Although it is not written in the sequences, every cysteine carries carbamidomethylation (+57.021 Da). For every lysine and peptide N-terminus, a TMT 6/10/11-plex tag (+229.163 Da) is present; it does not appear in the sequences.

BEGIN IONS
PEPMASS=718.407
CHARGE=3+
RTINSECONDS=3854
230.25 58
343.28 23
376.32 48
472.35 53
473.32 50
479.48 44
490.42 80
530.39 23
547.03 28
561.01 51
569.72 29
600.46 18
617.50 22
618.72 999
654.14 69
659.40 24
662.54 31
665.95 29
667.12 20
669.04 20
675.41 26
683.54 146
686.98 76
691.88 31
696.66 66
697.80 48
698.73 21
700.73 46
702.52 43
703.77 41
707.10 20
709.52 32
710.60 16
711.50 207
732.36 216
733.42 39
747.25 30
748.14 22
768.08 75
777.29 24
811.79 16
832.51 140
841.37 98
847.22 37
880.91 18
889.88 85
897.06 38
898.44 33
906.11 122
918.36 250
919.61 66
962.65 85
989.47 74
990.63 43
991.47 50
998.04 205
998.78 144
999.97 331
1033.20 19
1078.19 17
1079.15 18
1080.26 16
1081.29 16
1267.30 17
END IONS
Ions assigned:
343.28	b1
376.32	y1
479.48	b4++
490.42	y2
561.01	b5++
618.72	b6++
654.14	b7++
711.50	b8++
732.36	y4
733.42	y4 13C
768.08	b9++
832.51	b10++ or y10-H2O++
841.37	y10++
889.88	b11++
906.11	y11++
918.36	y6
Peptide call: IEQKYDADLENK
How sure: 99%
Not ruled out: n/a
Formula: C87[13C]12H160N19[15N]3O30
Explained intensity: 52%
Cleavages seen: 10 of 11
Taxon: Homo sapiens
Neutral mass: 2152.199 Da

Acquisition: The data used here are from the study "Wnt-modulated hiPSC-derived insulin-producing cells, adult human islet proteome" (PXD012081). Source organism: Homo sapiens. Recorded for this sample: run type: fraction series; material: hiPSC-derived pancreatic endocrine cells and adult pancreatic islets (mixed in TMT pool); extract: basic pH reversed-phase peptide fraction. The protein sample was treated with trypsin for digestion. Setup: Orbitrap Fusion, CID. Fragment tolerance: 0.5 m/z.